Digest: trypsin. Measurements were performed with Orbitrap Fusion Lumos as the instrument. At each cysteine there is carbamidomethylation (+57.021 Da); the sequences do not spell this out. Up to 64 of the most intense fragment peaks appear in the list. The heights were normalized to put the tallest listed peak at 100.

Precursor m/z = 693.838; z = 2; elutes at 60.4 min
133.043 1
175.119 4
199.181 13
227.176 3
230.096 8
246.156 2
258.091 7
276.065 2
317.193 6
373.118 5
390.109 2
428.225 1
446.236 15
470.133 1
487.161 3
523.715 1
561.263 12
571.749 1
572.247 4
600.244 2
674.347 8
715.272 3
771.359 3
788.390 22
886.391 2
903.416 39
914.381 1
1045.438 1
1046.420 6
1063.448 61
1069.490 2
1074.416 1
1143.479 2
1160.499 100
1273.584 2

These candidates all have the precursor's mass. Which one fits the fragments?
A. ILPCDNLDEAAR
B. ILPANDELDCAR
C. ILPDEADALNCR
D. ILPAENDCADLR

Answer: A
Series b and y, matched ions: 12 for A, 6 for B, 5 for C and 5 for D.

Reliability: very strong
Assigned peaks: y10+ 1160.50, y9+ 1063.45, y8+ 903.42, y7+ 788.39, y4+ 446.24, a2+ 199.18, y5+ 561.26, PC-CO internal 230.10, y6+ 674.35, PC internal 258.09, y9-NH3+ 1046.42, y3+ 317.19, PCD internal 373.12, y1+ 175.12, PCDN internal 487.16, PCDNLD internal 715.27, b2+ 227.18, y7-NH3+ 771.36, y8-NH3+ 886.39, y11+ 1273.58, PCDNL internal 600.24, CDN internal 390.11, CD internal 276.07, y10-NH3+ 1143.48, y2+ 246.16, y9-H2O+ 1045.44, imm. C(cam) 133.04, y10-H2O++ 571.75, y4-H2O+ 428.23, y9-NH3++ 523.72